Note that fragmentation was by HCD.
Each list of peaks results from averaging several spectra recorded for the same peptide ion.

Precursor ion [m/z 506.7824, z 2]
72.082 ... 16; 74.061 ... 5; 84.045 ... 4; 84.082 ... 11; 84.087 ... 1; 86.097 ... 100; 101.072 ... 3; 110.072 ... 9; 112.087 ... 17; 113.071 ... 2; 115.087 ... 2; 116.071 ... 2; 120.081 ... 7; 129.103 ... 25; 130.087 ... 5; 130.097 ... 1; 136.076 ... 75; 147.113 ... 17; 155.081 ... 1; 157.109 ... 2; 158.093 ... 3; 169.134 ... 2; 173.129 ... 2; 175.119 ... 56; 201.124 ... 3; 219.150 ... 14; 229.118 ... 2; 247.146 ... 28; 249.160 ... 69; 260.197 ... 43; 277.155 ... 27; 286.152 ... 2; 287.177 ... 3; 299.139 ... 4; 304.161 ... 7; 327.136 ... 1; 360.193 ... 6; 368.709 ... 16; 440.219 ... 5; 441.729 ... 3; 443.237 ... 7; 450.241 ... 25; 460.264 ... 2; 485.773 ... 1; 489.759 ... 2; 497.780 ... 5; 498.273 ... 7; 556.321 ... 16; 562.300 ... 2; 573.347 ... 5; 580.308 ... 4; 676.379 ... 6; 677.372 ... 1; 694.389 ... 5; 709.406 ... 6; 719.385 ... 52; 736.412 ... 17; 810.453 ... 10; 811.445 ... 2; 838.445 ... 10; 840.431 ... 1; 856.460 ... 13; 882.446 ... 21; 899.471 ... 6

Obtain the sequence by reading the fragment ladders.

The 2+ precursor at m/z 506.7824 corresponds to a neutral mass of 1011.550 Da.

y ladder, read from the C-terminal end, beginning with water plus a proton (19.018):
y1 175.119: +156.101 = R
y2 304.161: +129.042 = E
y3 460.264: +156.103 = R
y4 573.347: +113.083 = L/I
y5 736.412: +163.065 = Y
y6 899.471: +163.059 = Y
The last y ion falls 113.09 short of MH+, which corresponds to L/I

Reading from the N-terminal end, the b series starts at a proton (1.007):
b2 277.155: +276.148 = tentatively L/I + Y, order unknown
b3 440.219: +163.064 = Y
b5 709.406: +269.187 = tentatively L/I + R, order unknown
b6 838.445: +129.039 = E
From the last b ion to the whole peptide (MH+ - H2O): 156.10 = R

Match = LYYLRER, mass (calc.) = 1011.550 Da. The ladders do not distinguish L from I.

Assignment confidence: very high
Fragment assignments:
y1 +R: 175.119
y2 +E: 304.161
y3 +R: 460.264
y4 +L: 573.347
y4++: 287.177
y5 +Y: 736.412
y5++: 368.709
y6 +Y: 899.471
y6++: 450.241
b2 +LY: 277.155
b3 +Y: 440.219
b5 +LR: 709.406
b6 +E: 838.445
y1-H2O: 157.109
y1-NH3: 158.093
y2-H2O: 286.152
y3-NH3: 443.237
y4-NH3: 556.321
y5-NH3: 719.385
y5-NH3++: 360.193
y6-NH3: 882.446
y6-NH3++: 441.729
a2: 249.160
a6: 810.453
precursor-H2O++: 497.780
precursor-NH3++: 498.273
int. YY-CO: 299.139
int. YY: 327.136
int. YLRE: 562.300
imm E-H2O: 84.045
imm L/I: 86.097
imm R-NH3: 112.087
imm Y: 136.076
a6 13C: 811.445